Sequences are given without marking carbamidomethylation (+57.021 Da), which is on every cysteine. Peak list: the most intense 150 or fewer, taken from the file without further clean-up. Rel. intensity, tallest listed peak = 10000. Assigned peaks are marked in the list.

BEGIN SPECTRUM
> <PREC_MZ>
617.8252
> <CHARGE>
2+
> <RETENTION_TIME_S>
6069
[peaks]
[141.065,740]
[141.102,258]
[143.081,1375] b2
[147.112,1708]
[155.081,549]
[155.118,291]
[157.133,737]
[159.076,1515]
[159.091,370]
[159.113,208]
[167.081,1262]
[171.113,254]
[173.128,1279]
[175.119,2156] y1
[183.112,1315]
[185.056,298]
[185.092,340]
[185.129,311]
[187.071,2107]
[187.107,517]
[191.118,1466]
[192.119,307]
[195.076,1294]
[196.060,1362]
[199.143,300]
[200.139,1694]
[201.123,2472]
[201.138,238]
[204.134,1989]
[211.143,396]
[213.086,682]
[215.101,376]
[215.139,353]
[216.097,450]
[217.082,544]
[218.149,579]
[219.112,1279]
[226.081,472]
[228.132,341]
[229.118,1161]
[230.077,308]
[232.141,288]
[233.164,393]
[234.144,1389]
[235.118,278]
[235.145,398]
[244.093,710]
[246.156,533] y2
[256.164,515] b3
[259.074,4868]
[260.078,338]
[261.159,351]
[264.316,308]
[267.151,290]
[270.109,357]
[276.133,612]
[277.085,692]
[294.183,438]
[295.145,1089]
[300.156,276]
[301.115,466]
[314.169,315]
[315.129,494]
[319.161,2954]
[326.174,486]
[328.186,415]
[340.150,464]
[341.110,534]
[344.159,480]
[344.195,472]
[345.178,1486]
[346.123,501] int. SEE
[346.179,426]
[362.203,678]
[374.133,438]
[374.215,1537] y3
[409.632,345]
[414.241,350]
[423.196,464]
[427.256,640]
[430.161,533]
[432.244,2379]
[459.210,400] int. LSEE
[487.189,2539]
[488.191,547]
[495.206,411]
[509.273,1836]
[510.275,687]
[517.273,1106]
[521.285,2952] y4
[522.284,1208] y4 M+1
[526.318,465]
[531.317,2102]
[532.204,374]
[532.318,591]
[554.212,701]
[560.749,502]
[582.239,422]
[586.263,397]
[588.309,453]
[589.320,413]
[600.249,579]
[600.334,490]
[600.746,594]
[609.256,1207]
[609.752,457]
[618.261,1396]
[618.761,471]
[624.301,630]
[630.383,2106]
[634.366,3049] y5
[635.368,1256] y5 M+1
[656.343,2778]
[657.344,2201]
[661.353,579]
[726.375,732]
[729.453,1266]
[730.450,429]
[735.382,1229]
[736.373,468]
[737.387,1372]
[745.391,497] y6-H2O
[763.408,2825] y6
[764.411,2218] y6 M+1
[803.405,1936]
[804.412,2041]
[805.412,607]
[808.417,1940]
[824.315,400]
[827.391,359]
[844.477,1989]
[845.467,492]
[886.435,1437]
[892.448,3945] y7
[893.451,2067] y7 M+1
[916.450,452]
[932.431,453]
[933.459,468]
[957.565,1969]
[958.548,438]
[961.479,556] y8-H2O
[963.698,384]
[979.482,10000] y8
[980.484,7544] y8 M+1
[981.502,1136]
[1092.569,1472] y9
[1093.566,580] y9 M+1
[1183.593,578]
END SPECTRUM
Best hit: AALSEELFQAR 99%
Modifications: none | Calculated mass: 1233.6354 Da | Error: +0.4 ppm | Cleavages seen: 9 of 10 | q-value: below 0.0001 | Observed mass: 1233.636 Da

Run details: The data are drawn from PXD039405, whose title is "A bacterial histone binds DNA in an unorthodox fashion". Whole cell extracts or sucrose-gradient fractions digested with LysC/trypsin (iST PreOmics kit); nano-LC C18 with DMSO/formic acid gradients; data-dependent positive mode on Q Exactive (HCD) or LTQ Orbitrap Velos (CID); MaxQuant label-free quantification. Conditions of this sample: organism: Bdellovibrio bacteriovorus; material: cells; extract: whole cell extract; method: Q Exactive, HCD, 120 min gradient. Enzyme used for proteolysis: trypsin. Fragmentation was carried out by HCD.